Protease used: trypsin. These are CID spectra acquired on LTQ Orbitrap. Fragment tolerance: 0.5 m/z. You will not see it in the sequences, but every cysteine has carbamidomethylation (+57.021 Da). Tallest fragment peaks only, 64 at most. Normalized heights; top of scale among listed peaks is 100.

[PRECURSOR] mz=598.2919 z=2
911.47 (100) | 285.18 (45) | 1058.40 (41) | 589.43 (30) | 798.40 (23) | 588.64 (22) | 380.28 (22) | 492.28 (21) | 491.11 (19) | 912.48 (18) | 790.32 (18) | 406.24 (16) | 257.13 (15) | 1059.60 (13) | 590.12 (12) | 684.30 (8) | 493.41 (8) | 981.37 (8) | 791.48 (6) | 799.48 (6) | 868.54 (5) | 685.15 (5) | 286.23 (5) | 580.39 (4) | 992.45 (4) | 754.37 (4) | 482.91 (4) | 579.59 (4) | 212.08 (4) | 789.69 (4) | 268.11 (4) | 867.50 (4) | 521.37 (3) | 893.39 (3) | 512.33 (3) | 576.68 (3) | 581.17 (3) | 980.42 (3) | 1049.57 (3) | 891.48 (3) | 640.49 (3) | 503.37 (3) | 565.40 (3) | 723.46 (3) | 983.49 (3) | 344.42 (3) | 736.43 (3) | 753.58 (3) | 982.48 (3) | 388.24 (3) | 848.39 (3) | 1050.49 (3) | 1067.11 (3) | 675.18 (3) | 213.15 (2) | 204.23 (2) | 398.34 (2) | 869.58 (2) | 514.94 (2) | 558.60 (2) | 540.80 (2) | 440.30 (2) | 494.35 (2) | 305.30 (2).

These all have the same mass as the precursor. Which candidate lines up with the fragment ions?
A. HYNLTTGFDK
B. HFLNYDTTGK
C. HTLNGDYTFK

Result: B, HFLNYDTTGK. The matched b and y ions number 2 for A, 16 for B and 3 for C.

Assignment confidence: firm, 99%
Peak identities:
204.23 → y2
305.30 → y3
406.24 → y4
684.30 → y6
798.40 → y7
911.47 → y8
1058.40 → y9
285.18 → b2
398.34 → b3
512.33 → b4
790.32 → b6
891.48 → b7
992.45 → b8
1049.57 → b9
388.24 → y4-H2O
893.39 → y8-H2O
380.28 → b3-H2O
257.13 → a2
589.43 → precursor-H2O^2+
590.12 → precursor-NH3^2+
791.48 → b6 M+1
799.48 → y7 M+1
912.48 → y8 M+1
1050.49 → b9 M+1